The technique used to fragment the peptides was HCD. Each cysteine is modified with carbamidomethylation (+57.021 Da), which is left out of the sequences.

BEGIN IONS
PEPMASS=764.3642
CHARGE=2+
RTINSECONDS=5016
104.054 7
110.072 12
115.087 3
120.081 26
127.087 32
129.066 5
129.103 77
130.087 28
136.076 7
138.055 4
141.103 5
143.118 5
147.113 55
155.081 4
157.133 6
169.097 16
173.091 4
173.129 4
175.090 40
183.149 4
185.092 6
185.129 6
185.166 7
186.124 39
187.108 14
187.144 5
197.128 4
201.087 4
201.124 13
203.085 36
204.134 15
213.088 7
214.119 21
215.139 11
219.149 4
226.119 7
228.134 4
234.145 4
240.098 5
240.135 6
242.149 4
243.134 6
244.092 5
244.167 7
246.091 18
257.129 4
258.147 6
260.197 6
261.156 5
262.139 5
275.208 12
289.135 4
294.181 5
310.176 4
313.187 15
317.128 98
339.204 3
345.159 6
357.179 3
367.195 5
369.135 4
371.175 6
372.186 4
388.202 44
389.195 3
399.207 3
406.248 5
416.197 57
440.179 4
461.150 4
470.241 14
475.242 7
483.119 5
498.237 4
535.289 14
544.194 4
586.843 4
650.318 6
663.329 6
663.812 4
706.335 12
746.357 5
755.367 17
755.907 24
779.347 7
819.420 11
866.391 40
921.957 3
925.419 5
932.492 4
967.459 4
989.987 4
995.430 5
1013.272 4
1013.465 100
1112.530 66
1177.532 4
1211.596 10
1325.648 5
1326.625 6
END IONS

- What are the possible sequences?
  * AMNVVFSEDEMKK	0.99

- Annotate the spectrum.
  104.054: imm M
120.081: imm F
129.103: y1-H2O
130.087: y1-NH3
147.113: y1
175.090: a2
186.124: internal-NV-CO
203.085: b2
214.119: internal-NV
246.091: internal-MN
275.208: y2
289.135: a3
313.187: internal-NVV
317.128: b3
345.159: internal-MNV
388.202: a4
406.248: y3
416.197: b4
461.150: internal-SEDE
498.237: b5-NH3
535.289: y4
650.318: y5
663.329: y11^2+
866.391: y7
1013.465: y8
1112.530: y9
1211.596: y10
1325.648: y11

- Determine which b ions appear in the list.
  b2, b3 and b4.

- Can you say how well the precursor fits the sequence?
  Theoretical m/z 764.3627; mass error +1.9 ppm.

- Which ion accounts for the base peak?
  The annotation at m/z 1013.465 is y8, which stands for the last 8 residues (FSEDEMKK), charge 1+.

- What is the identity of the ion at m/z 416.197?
  m/z 416.197 is identified as b4, representing the first 4 residues (AMNV), charge 1+.